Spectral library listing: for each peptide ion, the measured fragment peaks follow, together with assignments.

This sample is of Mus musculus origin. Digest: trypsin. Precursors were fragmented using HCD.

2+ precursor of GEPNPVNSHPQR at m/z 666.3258
95.061 [52]
110.072 [26] "H immonium"
122.072 [54]
129.102 [41]
130.086 [8]
147.113 [13]
158.093 [8] "y1-NH3"
167.081 [8]
175.119 [50] "y1"
184.108 [15]
200.139 [12]
212.103 [68]
216.680 [21]
234.145 [10]
251.114 [27]
272.135 [8]
288.202 [10]
322.188 [13]
355.070 [13]
359.029 [42]
365.154 [8]
392.193 [9]
400.230 [37] "y3"
425.260 [8]
429.090 [11]
467.747 [65] "y8²⁺"
487.722 [8]
500.226 [10]
509.250 [19]
524.768 [8] "y9²⁺"
525.266 [9] "y9²⁺+i"
537.288 [15] "y4"
564.779 [12] "y10-NH3²⁺"
565.792 [12]
573.293 [90] "y10²⁺"
602.321 [12]
624.320 [19] "y5"
624.799 [15]
625.298 [25]
625.791 [8]
633.309 [13]
633.807 [100]
648.383 [21]
656.809 [28]
657.316 [53] "precursor-H2O²⁺"
657.815 [53] "precursor-NH3²⁺"
720.412 [15]
738.367 [36] "y6"
739.381 [19]
802.388 [9]
803.380 [12]
823.406 [8]
837.425 [11] "y7"
838.449 [8]
880.423 [19]
902.450 [8]
934.486 [79] "y8"
966.456 [8]
1016.500 [19]
1048.527 [8] "y9"
1080.487 [14]
1104.505 [10]
1172.549 [12]
1236.539 [10]
Estimated confidence: confident